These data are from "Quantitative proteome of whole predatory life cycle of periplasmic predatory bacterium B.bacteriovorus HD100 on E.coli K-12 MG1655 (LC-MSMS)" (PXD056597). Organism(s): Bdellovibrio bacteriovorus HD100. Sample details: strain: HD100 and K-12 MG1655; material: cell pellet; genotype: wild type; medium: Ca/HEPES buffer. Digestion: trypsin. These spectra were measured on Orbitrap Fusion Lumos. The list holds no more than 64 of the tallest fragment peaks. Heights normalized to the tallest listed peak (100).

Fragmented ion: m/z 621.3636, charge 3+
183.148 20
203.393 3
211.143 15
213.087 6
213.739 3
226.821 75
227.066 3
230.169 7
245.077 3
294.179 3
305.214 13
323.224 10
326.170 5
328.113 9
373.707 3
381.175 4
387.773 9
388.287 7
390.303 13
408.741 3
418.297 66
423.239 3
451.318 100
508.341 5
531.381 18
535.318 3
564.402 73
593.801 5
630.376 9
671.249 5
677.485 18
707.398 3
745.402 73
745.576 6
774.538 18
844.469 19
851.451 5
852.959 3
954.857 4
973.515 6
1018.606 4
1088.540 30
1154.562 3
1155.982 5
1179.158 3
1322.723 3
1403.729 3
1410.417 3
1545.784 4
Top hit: (tmtpro)-LPDDVEDPLIK(tmtpro) (99%)
Elemental formula: C72[13C]14H142N14[15N]4O26
Calculated mass: 1861.0694 Da
Mass error: -0.2 ppm
Explained intensity: 72%
Backbone bonds with an ion: 9 of 10
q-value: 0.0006
From protein: Efflux transporter (nolG, Q6MIU0)
Protein positions: 119-129
Organism: Bdellovibrio bacteriovorus
Residues whose order the peaks leave open: P2-D3
Annotated peaks:
ion	m/z
y1 +K(tmtpro)	451.318
y2 +I	564.402
y3 +L	677.485
y4 +P	774.538
y4^2	387.773
y6 +ED	1018.606
b1 +(tmtpro)-L	418.297
b3 +PD	630.376
b4 +D	745.402
b5 +V	844.469
b6 +E	973.515
b7 +D	1088.540
a1	390.303
int. PL-CO	183.148
int. PL	211.143
int. PD	213.087
int. ED-H2O	227.066
int. ED	245.077
int. DPL	326.170
int. PDD	328.113
int. PDDVED	671.249
intact tag	305.214